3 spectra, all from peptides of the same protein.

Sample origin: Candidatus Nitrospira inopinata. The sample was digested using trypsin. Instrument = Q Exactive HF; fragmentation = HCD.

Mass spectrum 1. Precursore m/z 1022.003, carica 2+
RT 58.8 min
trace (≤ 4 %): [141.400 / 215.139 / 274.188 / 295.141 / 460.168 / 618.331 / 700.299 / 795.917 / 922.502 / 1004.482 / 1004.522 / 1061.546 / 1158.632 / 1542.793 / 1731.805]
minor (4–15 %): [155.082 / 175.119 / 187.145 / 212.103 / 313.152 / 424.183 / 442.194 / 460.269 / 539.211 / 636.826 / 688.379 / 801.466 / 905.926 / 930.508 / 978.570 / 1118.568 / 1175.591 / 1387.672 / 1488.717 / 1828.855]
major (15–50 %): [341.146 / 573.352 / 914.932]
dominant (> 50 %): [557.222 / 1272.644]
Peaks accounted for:
1272.644,y11
557.222,internal PGGETD
914.932,y17++
341.146,internal PGGE
573.352,y4
175.119,y1
187.145,a2
1387.672,y12
1488.717,y13
212.103,internal PGG
636.826,y11++
1175.591,y10
930.508,y7
1828.855,y17
155.082,internal PG
442.194,internal PGGET
1118.568,y9
460.269,y3
688.379,y5
905.926,y17-H2O++
801.466,y6
215.139,b2
1061.546,y8
1731.805,y16
274.188,y2
Likeliest peptide: TLPGGETDPGGMEIDLWVR
Estimated confidence: 99%

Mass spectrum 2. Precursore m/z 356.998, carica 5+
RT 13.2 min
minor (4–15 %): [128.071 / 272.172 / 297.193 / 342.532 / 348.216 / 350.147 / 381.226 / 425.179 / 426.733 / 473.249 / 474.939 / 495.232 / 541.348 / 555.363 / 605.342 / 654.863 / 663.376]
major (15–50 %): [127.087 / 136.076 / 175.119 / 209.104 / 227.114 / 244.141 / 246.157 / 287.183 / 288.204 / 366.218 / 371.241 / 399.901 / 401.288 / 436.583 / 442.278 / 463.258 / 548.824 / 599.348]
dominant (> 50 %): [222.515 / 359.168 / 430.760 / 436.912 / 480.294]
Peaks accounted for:
480.294,y8++
359.168,b3
430.760,y7++
175.119,y1
227.114,b2-NH3
366.218,y9+++
548.824,y9++
246.157,y2
136.076,immonium Y
442.278,y4
599.348,y10++
399.901,y10+++
244.141,b2
474.939,y12+++
605.342,y5
654.863,y11-NH3++
663.376,y11++
381.226,y6++
Likeliest peptide: SRDPQTHVVRYPVAR
Estimated confidence: 99%

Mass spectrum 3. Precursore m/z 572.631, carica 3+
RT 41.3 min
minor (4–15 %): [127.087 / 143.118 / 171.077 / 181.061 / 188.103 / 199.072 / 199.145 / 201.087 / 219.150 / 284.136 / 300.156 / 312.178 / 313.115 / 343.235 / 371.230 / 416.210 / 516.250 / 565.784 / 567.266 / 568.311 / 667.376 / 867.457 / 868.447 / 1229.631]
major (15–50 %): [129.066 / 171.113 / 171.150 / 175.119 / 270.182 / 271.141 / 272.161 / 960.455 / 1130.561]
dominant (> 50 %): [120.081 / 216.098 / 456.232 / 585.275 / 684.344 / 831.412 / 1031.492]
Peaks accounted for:
585.275,y5
1031.492,y9
456.232,y4
120.081,immonium F
831.412,y7
684.344,y6
216.098,b2
1130.561,y10
960.455,y8
175.119,y1
272.161,internal TGL
270.182,internal GLV
171.113,internal GL
171.150,internal VV-CO
371.230,internal TGLV
201.087,internal AE
199.072,b2-NH3
565.784,y10++
567.266,y5-H2O
199.145,internal VV
516.250,y9++
1229.631,y11
188.103,a2
568.311,b6-H2O
867.457,b9-H2O
416.210,y7++
143.118,internal GL-CO
312.178,y2
284.136,y5-H2O++
300.156,internal VAE
667.376,b7-H2O
868.447,b9-NH3
Likeliest peptide: TNTGLVVAEFVEGSHR
Estimated confidence: 99%

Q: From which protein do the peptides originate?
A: Uncharacterized protein (NITINOP_0616, A0A0S4KMK7).

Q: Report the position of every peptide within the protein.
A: TNTGLVVAEFVEGSHR (104-119), SRDPQTHVVRYPVAR (191-205), TLPGGETDPGGMEIDLWVR (206-224).

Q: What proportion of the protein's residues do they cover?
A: 20% coverage, from 50 of 250 residues.